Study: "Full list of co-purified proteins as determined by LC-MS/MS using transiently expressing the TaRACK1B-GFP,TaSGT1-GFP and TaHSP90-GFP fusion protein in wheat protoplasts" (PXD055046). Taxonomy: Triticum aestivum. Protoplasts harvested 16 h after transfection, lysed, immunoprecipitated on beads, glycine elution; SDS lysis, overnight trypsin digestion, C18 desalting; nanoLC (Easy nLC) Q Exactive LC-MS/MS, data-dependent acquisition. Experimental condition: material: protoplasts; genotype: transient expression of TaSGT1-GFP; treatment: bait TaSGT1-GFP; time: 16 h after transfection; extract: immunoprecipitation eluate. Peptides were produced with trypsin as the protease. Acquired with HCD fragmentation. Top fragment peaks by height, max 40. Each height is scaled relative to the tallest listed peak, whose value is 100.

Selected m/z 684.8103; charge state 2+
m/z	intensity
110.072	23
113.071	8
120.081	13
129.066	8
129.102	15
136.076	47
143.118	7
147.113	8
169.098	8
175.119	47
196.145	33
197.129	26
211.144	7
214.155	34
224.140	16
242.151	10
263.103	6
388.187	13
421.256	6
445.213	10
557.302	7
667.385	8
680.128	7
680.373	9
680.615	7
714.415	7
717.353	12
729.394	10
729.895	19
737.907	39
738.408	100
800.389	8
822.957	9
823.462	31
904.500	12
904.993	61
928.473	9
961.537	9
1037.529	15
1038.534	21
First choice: FDELM[+15.9949]AAAAEER
Match confidence: high, 90%
Modifications: oxidation on M5
Chemical formula: C57H89N15O22S
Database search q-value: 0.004
Neutral mass: 1367.606 Da
Residues the ladder does not order: F1-D2, E3-M5, A6-E11
What each peak is:
immonium F 120.081
y1 175.119
b2 263.103
y7 717.353
y8-CH4SO 800.389